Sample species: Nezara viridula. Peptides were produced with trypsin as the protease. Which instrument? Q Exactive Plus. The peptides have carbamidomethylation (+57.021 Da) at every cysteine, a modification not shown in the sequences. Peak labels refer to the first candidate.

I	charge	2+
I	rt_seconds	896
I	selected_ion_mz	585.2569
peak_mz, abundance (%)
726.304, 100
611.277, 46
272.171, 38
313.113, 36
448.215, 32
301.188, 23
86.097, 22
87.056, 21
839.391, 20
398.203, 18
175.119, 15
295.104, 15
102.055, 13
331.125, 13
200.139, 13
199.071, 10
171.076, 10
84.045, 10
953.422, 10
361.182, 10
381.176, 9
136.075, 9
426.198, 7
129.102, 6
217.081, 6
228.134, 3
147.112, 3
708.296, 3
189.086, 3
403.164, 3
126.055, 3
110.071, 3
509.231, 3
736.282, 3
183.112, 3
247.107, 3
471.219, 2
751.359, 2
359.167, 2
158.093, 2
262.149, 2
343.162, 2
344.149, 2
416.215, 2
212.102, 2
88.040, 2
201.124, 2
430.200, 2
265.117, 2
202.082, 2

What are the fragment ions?
* 175.119 = y1
* 361.182 = y3
* 448.215 = y4
* 611.277 = y5
* 726.304 = y6
* 839.391 = y7
* 953.422 = y8
* 217.081 = b2
* 331.125 = b3
* 158.093 = y1-NH3
* 430.200 = y4-H2O
* 708.296 = y6-H2O
* 199.071 = b2-H2O
* 313.113 = b3-H2O
* 426.198 = b4-H2O
* 102.055 = a1
* 189.086 = a2
* 200.139 = internal NI-CO
* 202.082 = internal SN
* 228.134 = internal NI
* 343.162 = internal NID
* 84.045 = immonium E-H2O
* 86.097 = immonium L/I
* 87.056 = immonium N
* 88.040 = immonium D
* 136.075 = immonium Y

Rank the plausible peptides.
ESNIDYSGER (0.99)

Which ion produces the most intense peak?
Assignment for m/z 726.304: y6, i.e. the last 6 residues (DYSGER), charge 1+.

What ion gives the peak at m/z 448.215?
Assignment for m/z 448.215: y4, i.e. the last 4 residues (SGER), charge 1+.

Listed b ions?
b2 and b3.

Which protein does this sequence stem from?
Thioredoxin domain-containing protein (NEZAVI_LOCUS10887, A0A9P0HHR0), residues 479 to 488.